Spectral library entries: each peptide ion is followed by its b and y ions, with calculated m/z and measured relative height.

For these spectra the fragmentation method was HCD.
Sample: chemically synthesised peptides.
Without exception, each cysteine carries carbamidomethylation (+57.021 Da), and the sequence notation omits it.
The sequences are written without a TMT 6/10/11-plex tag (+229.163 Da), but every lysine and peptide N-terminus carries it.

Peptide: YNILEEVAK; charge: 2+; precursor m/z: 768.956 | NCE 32
917.5505, 999 (y6)
507.2765, 909 (b2)
620.3605, 869 (b3)
447.3128, 859 (y2)
804.4664, 819 (y5)
376.2757, 789 (y1)
991.5298, 759 (b6)
393.2336, 749 (b1)
733.4446, 729 (b4)
675.4238, 659 (y4)
546.3813, 629 (y3)
1090.5981, 599 (b7)
862.4872, 589 (b5)
1144.6775, 529 (y8)
1161.6353, 380 (b8)
1030.6345, 280 (y7)

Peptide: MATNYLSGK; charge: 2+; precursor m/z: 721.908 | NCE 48
361.2107, 999 (b1)
432.2478, 579 (b2)
647.3384, 559 (b4)
520.3292, 370 (y3)
533.2955, 340 (b3)
433.2972, 250 (y2)
376.2757, 180 (y1)
810.4017, 140 (b5)
633.4133, 120 (y4)
796.4766, 60 (y5)
923.4858, 40 (b6)
910.5195, 20 (y6)

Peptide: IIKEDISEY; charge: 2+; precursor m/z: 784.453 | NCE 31
529.3365, 999 (b5^2)
693.9159, 390 (b8^2)
629.3946, 190 (b7^2)
585.8785, 180 (b6^2)
343.2543, 100 (b1)
1225.6514, 90 (y8)
471.8231, 60 (b4^2)
456.3383, 50 (b2)
1112.5673, 50 (y7)
1057.6658, 40 (b5)
1170.7499, 20 (b6)
182.0812, 10 (y1)
813.5963, 10 (b3)
942.6389, 10 (b4)
1257.7819, 10 (b7)

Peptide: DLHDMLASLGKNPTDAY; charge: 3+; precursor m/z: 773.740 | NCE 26
547.7876, 999 (y8^2)
477.7495, 809 (b6^2)
877.4872, 809 (b12^2)
513.2680, 666 (b7^2)
421.2074, 619 (b5^2)
820.4658, 619 (b11^2)
1094.5680, 523 (y8)
566.2457, 476 (y5)
604.3297, 476 (y9^2)
556.7840, 428 (b8^2)
355.6872, 238 (b4^2)
680.2886, 190 (y6)
641.8368, 143 (b10^2)
1294.6841, 143 (y10)
613.3260, 95 (b9^2)
647.8456, 95 (y10^2)
710.3671, 95 (b4)
1025.5287, 95 (b7)
1207.6520, 95 (y9)
182.0812, 48 (y1)
1365.7212, 48 (y11)

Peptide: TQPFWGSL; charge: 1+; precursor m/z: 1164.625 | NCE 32
459.2765, 999 (b2)
703.3976, 480 (b4)
331.2179, 360 (b1)
889.4769, 270 (b5)
706.3559, 180 (y6)
946.4984, 150 (b6)
1033.5304, 110 (b7)
556.3292, 90 (b3)
462.2347, 80 (y4)
219.1339, 20 (y2)
609.3031, 20 (y5)

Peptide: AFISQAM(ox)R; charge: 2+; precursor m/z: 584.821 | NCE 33
175.1190, 999 (y1)
301.2073, 799 (b1)
561.3598, 599 (b3)
448.2757, 559 (b2)
847.4875, 529 (b6)
776.4504, 400 (b5)
648.3918, 300 (b4)
868.4346, 130 (y7)
608.2820, 100 (y5)
994.5229, 80 (b7)
721.3661, 60 (y6)
322.1544, 40 (y2)
521.2501, 30 (y4)